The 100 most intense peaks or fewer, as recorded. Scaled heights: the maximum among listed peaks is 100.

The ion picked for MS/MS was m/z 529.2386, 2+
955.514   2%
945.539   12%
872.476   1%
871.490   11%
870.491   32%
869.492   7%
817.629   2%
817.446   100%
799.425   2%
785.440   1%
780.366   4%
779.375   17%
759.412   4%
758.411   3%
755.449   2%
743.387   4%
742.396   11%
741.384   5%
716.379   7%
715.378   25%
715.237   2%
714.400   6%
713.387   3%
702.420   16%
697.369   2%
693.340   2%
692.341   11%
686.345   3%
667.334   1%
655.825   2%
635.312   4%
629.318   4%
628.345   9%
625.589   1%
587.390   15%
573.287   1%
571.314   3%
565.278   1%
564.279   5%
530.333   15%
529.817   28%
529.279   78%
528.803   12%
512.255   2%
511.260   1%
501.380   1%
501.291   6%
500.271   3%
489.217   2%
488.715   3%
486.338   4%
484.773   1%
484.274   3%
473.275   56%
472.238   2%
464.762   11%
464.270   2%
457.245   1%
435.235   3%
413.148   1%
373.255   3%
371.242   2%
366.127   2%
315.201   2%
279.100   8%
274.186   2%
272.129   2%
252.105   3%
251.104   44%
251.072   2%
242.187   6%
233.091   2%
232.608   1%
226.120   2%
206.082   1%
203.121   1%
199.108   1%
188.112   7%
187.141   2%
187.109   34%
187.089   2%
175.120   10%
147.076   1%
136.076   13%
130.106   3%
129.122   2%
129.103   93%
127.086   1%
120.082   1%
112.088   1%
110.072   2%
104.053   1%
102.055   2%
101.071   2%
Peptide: DYSGAEIM(ox)R
Assignment confidence: fair, 70%
Annotation:
ion	m/z
a2	251.104
y7-CH4SO	715.378
y7	779.375
imm Y	136.076
y6	692.341
y1	175.120
y6-CH4SO	628.345
b2	279.100
y7-CH4SO isotope	716.379
y4	564.279
y5	635.312
y3	435.235
a2 isotope	252.105
y6 isotope	693.340
imm E	102.055
b3	366.127
y3-CH4SO	371.242
imm R-NH3	112.088
imm M	104.053
y4 isotope	565.278

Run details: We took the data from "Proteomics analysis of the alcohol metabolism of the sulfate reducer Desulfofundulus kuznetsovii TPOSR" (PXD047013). Sample origin: Desulfofundulus sp. TPOSR. Conditions of this sample: strain: TPOSR (DSM 110707); genome: GCF_011393055.1; material: cells; treatment: methanol (20 mM) as electron donor; time: mid-exponential phase. Protease used: trypsin. Precursors were fragmented using HCD; instrument: Orbitrap Exploris 480.